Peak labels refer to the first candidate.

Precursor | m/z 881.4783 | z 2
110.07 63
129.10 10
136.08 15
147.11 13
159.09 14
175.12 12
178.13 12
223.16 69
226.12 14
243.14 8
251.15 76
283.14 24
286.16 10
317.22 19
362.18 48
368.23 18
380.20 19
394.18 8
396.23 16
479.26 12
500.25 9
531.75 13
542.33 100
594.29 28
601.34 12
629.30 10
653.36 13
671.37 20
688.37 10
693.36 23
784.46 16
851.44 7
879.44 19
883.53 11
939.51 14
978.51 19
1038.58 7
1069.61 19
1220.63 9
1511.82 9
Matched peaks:
147.11	y1 +K
317.22	y3 +GI
542.33	y5 +PQ
671.37	y6 +E
784.46	y7 +I
883.53	y8 +V
1069.61	y9 +W
1511.82	y13
251.15	b2 +HL
380.20	b3 +E
479.26	b4 +V
594.29	b5 +D
693.36	b6 +V
879.44	b7 +W
978.51	b8 +V
1220.63	b10 +IE
129.10	y1-H2O
653.36	y6-H2O
362.18	b3-H2O
223.16	a2
851.44	a7
226.12	internal PQ
243.14	internal LE
283.14	internal PQG
286.16	internal VW
396.23	internal PQGI
500.25	internal VDVW
110.07	H immonium
159.09	W immonium
Leading candidate: HLEVDVWVIEPQGIK
Probability: 99%
Precursor mass error: -2.3 ppm
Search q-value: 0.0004
Protein match: Inter-alpha-trypsin inhibitor heavy chain H2 isoform X1 (ITIH2, A0A6J2CZC3)
Position in protein: 208-222

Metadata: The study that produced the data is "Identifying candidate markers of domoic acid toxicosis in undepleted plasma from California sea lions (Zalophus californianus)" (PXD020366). This sample is of Zalophus californianus origin. Protease used: trypsin. Acquired on Orbitrap Fusion Lumos.